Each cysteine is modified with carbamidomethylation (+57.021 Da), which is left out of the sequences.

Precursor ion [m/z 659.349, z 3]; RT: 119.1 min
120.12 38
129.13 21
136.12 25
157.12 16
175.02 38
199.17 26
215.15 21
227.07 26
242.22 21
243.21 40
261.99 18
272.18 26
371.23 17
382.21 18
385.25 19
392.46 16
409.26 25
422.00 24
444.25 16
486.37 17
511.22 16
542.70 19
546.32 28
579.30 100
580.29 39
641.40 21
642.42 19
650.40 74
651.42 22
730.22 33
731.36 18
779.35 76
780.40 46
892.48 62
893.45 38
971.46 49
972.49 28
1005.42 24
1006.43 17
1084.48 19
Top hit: [Formyl]-KDLSEELQILEAGLFSR [70%]; KDLS[Formyl]EELQILEAGLFSR [5%]; K[Formyl]DLSEELQILEAGLFSR [5%]; another sequence or form [20%]
The site of the modification is ambiguous.
Ions assigned for the first candidate: {"y1 +R": 175.02, "y2 +S": 261.99, "y3 +F": 409.26, "y5 +GL": 579.30, "y6 +A": 650.40, "y7 +E": 779.35, "y8 +L": 892.48, "y9 +I": 1005.42, "b1 +[Formyl]-K": 157.12, "b2 +D": 272.18, "b3 +L": 385.25, "b6 +SEE": 730.22, "b8 +LQ": 971.46, "b8 2+": 486.37, "b9 +I": 1084.48, "b9 2+": 542.70, "a1": 129.13, "a4": 444.25, "imm F": 120.12, "y5 13C": 580.29, "y6 13C": 651.42, "b6 13C": 731.36, "y7 13C": 780.40, "y8 13C": 893.45, "b8 13C": 972.49, "y9 13C": 1006.43}

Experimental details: Sample conditions: organism: Salmonella enterica serovar Typhimurium; material: cells; medium: M9CA medium with glucose. Protein cleavage by trypsin. Acquisition instrument: Orbitrap Fusion Lumos. Fragment masses are of low resolution, good to about 0.5 m/z.